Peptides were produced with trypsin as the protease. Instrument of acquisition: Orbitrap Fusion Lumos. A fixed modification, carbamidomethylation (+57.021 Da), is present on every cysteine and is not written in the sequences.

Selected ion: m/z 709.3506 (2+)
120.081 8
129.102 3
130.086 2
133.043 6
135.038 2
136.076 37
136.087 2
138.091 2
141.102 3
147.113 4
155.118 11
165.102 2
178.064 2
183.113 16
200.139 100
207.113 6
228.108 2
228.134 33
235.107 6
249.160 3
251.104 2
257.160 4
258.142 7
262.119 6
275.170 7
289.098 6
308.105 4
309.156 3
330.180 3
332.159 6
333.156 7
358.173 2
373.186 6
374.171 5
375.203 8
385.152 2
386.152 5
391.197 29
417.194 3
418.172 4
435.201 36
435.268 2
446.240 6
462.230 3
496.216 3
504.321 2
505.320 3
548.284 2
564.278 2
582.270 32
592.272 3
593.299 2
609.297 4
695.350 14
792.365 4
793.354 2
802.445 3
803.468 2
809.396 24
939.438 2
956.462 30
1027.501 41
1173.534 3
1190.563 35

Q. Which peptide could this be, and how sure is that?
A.
1. NLYAFNLFCQK [0.99]

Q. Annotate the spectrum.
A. y1 = 147.11, y2 = 275.17, y3 = 435.20, y4 = 582.27, y5 = 695.35, y6 = 809.40, y7 = 956.46, y8 = 1027.50, y9 = 1190.56, b2 = 228.13, b3 = 391.20, b4 = 462.23, b5 = 609.30, y1-H2O = 129.10, y1-NH3 = 130.09, y2-H2O = 257.16, y2-NH3 = 258.14, y3-NH3 = 418.17, y6-NH3 = 792.37, y7-NH3 = 939.44, y9-NH3 = 1173.53, b3-H2O = 373.19, b3-NH3 = 374.17, b5-NH3 = 592.27, a2 = 200.14, internal-YA-CO = 207.11, internal-YA = 235.11, internal-FN = 262.12, internal-CQ = 289.10, internal-FC = 308.11, internal-AFN = 333.16, internal-FNL = 375.20, internal-AFNL = 446.24, internal-YAFN = 496.22, immonium F = 120.08, immonium C(cam) = 133.04, immonium Y = 136.08

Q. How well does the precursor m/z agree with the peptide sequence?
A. theoretical_mz=709.3503; error=+0.5 ppm.